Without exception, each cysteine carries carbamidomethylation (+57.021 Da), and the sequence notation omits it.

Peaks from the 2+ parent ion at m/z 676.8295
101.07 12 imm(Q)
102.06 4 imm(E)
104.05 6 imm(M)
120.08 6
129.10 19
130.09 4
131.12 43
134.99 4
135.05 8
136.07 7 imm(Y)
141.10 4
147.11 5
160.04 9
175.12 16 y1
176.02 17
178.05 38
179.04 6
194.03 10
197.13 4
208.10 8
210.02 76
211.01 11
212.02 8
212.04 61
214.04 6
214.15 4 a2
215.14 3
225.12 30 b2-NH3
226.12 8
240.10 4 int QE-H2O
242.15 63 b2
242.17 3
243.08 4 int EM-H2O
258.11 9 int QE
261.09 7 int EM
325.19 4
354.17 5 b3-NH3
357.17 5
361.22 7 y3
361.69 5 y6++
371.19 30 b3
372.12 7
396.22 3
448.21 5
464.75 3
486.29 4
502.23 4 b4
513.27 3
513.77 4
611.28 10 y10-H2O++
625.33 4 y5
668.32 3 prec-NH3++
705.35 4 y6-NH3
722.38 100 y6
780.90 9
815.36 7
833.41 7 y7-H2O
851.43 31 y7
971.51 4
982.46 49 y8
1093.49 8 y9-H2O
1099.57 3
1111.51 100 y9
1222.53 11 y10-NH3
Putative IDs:
  LQEMEPTYSVR, probability 99%
PTMs: none | Chemical formula: C58H93N15O20S | Monoisotopic mass: 1351.6442 Da | Explained intensity: 56% | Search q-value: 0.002 | Measured neutral mass: 1351.644 Da

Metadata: Organism of origin: Arabidopsis thaliana. Anti-myc or anti-GFP magnetic bead IP from flower extracts, formaldehyde crosslinking in some; trypsin digestion; nanoLC-MS/MS on Q Exactive+ or TripleTOF 5600; spectral count quantification. enzyme=trypsin.